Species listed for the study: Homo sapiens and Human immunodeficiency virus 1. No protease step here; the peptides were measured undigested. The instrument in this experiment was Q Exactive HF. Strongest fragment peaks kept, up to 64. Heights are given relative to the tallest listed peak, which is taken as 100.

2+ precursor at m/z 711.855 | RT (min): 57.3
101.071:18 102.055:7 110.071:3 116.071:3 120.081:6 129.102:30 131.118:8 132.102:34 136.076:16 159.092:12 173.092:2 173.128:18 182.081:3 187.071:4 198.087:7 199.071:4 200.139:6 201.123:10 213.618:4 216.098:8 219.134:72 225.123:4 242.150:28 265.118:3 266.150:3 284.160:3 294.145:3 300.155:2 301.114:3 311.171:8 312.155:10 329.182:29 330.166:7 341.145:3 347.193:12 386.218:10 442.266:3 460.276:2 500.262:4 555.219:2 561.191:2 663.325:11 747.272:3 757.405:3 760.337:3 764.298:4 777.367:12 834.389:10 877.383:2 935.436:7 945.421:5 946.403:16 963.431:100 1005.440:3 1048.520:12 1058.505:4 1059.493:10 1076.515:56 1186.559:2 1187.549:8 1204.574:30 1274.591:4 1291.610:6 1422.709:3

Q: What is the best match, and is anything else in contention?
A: KAWGGYNGELQSL
Estimated confidence: almost certain, 99%

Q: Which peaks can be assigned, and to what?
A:
* 101.071 = immonium Q
* 102.055 = immonium E
* 132.102 = y1
* 136.076 = immonium Y
* 159.092 = immonium W
* 187.071 = int GE
* 198.087 = int QS-18
* 200.139 = b2
* 201.123 = y2-18
* 216.098 = int QS
* 219.134 = y2
* 242.150 = int LQ
* 300.155 = int GEL
* 301.114 = int NGE
* 329.182 = y3-18
* 330.166 = y3-17
* 347.193 = y3
* 386.218 = b3
* 442.266 = y4-18
* 460.276 = y4
* 500.262 = b5
* 663.325 = b6
* 760.337 = b7-17
* 777.367 = b7
* 834.389 = b8
* 935.436 = a9
* 945.421 = b9-18
* 946.403 = b9-17
* 963.431 = b9
* 1048.520 = a10
* 1058.505 = b10-18
* 1059.493 = b10-17
* 1076.515 = b10
* 1186.559 = b11-18
* 1187.549 = b11-17
* 1204.574 = b11
* 1291.610 = b12
* 1422.709 = p